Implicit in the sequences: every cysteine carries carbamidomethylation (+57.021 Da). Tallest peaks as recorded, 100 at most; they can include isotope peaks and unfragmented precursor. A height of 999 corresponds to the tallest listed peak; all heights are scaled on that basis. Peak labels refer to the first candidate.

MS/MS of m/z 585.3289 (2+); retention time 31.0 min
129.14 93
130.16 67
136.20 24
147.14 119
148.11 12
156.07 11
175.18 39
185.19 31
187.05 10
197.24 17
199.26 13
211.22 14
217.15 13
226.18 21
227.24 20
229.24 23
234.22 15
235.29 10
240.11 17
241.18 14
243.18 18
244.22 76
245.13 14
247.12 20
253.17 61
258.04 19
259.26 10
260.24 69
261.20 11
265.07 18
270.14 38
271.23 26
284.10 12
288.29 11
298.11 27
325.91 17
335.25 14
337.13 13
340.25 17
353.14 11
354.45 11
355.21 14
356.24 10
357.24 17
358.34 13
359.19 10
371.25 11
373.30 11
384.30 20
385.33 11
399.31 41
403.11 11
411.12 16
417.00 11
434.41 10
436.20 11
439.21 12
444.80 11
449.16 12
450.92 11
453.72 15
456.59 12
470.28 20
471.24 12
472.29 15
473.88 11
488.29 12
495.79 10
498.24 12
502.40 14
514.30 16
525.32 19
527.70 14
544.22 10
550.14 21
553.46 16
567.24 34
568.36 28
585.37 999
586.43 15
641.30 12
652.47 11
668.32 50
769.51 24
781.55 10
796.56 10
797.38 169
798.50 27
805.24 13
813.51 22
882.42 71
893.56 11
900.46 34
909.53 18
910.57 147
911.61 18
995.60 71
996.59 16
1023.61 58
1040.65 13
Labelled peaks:
797.38 b7
910.57 b8
147.14 y1
129.14 y1-H2O
260.24 y2
253.17 b2-NH3
1023.61 b9
668.32 b6
270.14 b2
900.46 y8
798.50 b7 M+1
525.32 a5
911.61 b8 M+1
243.18 y2-NH3
553.46 b5
355.21 y3-H2O
502.40 y4
373.30 y3
450.92 y8++
Likeliest peptide: IRPGEDELLK (confidence 99%)
PTMs: none
Theoretical neutral mass: 1168.6452 Da
Mass error: -1.7 ppm
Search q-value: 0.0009
Observed mass: 1168.643 Da
Order taken from the database: I1-R2, P3-E5

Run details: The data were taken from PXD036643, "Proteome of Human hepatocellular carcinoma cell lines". The biological material was derived from Homo sapiens. The protein sample was treated with trypsin for digestion. Setup: Q Exactive HF, HCD. Expect fragment mass errors of up to 0.5 m/z.